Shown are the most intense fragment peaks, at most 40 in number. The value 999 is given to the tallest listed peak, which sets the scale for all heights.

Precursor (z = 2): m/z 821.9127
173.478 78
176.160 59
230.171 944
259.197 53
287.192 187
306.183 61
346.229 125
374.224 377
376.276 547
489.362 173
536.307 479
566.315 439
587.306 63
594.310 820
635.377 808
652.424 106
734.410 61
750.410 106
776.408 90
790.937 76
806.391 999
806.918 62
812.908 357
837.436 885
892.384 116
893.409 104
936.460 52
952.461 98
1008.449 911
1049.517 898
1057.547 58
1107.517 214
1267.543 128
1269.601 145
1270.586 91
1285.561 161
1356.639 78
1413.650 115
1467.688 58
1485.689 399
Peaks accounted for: nothing assigned
Shortlist: no confident match

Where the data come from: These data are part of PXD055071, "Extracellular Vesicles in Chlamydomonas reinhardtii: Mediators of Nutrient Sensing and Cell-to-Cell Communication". The specimen is from Chlamydomonas reinhardtii. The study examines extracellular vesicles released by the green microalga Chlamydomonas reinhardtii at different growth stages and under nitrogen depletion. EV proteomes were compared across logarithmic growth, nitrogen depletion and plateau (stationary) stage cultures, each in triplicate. Recorded for this sample: material: extracellular vesicles from culture medium. The proteins were cleaved with trypsin. Spectra were recorded on Orbitrap Fusion using HCD fragmentation.